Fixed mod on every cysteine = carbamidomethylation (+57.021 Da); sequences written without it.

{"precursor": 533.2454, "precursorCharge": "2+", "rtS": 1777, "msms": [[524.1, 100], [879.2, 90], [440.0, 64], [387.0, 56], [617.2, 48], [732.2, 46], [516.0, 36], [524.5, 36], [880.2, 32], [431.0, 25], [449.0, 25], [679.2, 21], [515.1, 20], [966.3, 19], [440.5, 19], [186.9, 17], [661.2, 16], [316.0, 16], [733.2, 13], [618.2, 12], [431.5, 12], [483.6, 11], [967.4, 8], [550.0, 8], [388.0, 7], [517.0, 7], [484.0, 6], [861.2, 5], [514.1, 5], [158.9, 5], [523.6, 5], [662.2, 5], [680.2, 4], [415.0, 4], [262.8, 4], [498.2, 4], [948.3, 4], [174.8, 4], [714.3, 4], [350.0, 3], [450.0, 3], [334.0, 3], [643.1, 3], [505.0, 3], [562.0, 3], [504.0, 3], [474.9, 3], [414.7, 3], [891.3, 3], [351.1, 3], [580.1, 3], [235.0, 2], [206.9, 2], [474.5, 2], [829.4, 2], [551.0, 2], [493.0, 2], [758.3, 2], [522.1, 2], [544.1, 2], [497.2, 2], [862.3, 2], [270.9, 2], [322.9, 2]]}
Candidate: VSFDTEPDR
Reliability: firm, 99%
Mods: none
Chemical formula: C45H68N12O18
Monoisotopic mass: 1064.4775 Da
Precursor mass error: -1.1 ppm
Share of listed intensity explained: 81%
Bond coverage: 7 of 8
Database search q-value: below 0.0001
Protein: Cold shock domain-containing protein (cspG, A0A154IAX6)
Position in protein: 49-57
Annotation: 174.8 y(1), 186.9 b(2), 316.0 b(3)-H2O, 334.0 b(3), 387.0 y(3), 388.0 y(3) isotope, 431.0 b(4)-H2O, 440.0 y(7) 2+, 449.0 b(4), 450.0 b(4) isotope, 483.6 y(8) 2+, 498.2 y(4)-H2O, 516.0 y(4), 517.0 y(4) isotope, 522.1 a(5), 524.1 p-H2O 2+, 550.0 b(5), 551.0 b(5) isotope, 617.2 y(5), 618.2 y(5) isotope, 661.2 b(6)-H2O, 662.2 b(6)-H2O isotope, 679.2 b(6), 680.2 b(6) isotope, 732.2 y(6), 733.2 y(6) isotope, 758.3 b(7)-H2O, 861.2 y(7)-H2O, 879.2 y(7), 880.2 y(7) isotope, 891.3 b(8), 948.3 y(8)-H2O, 966.3 y(8), 967.4 y(8) isotope

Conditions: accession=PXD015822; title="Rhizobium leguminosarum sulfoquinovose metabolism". In terms of species, the sample is from Rhizobium cf. leguminosarum. Recorded for this sample: material: whole cell lysate; treatment: sulfoquinovose. The digest was prepared with trypsin. Which instrument and fragmentation? LTQ Orbitrap Elite and CID. Fragments were measured at unit resolution, so match them within 0.5 m/z.